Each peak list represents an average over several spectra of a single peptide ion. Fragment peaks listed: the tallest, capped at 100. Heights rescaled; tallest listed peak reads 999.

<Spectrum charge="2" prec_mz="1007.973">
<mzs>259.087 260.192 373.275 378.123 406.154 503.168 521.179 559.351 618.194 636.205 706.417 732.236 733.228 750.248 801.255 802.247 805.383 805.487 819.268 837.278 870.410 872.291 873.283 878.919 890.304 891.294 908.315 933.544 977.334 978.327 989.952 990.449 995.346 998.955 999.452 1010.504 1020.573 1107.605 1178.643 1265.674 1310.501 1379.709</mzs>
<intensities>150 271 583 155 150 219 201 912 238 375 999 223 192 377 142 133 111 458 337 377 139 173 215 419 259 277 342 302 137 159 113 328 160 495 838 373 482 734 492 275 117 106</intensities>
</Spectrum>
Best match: EEFDDNSASSQVFWLLK, high, 99%
PTMs: none; Elemental formula: C91H131N21O31; Calculated mass: 2013.9320 Da; Intensity explained: 88%; Residues whose order the peaks leave open: L16-K17
Assignments: 260.192 [y2]; 373.275 [y3]; 559.351 [y4]; 706.417 [y5]; 805.487 [y6]; 933.544 [y7]; 1020.573 [y8]; 1107.605 [y9]; 1178.643 [y10]; 1265.674 [y11]; 1379.709 [y12]; 805.383 [y14²⁺]; 878.919 [y15²⁺]; 259.087 [b2]; 406.154 [b3]; 521.179 [b4]; 636.205 [b5]; 750.248 [b6]; 837.278 [b7]; 908.315 [b8]; 995.346 [b9]; 870.410 [y15-NH3²⁺]; 503.168 [b4-H2O]; 618.194 [b5-H2O]; 732.236 [b6-H2O]; 733.228 [b6-NH3]; 819.268 [b7-H2O]; 890.304 [b8-H2O]; 891.294 [b8-NH3]; 977.334 [b9-H2O]; 978.327 [b9-NH3]; 998.955 [p-H2O²⁺]; 999.452 [p-NH3²⁺]; 378.123 [int FDD]

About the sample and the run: Taxonomy: Zea mays. Fragmentation | CID.